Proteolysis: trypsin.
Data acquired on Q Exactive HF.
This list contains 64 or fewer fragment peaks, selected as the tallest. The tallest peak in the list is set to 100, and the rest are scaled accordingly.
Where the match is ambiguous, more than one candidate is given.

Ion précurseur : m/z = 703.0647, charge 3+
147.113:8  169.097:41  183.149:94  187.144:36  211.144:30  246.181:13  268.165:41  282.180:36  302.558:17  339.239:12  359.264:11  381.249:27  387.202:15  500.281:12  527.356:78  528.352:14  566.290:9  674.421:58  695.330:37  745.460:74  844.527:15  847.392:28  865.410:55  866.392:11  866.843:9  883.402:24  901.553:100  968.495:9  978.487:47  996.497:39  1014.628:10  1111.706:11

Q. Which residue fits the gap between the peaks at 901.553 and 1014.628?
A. For a gap of 113.075, the match is leucine or isoleucine (L/I), with residue mass 113.084.

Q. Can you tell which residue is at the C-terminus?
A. Lysine (K)

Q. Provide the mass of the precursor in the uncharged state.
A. Neutral mass = 3 × (m/z − 1.00728) = 2106.172 Da.

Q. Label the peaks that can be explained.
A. {"y_1 +K": 147.11, "y_2 +V": 246.18, "y_3 +I": 359.26, "y_5 +PA": 527.36, "y_6 +F": 674.42, "y_7 +A": 745.46, "y_8 +V": 844.53, "y_9 +G": 901.55, "y_10 +L": 1014.63, "b_5": 566.29, "b_6 +E": 695.33, "b_8 +ST": 883.40, "b_9 +L": 996.50, "b_8-H2O": 865.41, "b_9-H2O": 978.49, "a_2": 187.14, "internal-PA": 169.10, "internal-LP-CO": 183.15, "internal-LP": 211.14, "internal-PLG": 268.17, "internal-PAI": 282.18, "internal-LPLG": 381.25, "internal-AFPA": 387.20}

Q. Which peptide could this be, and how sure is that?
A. TLDVHESTLPLGVAFPAIVK
Certainty: 0.99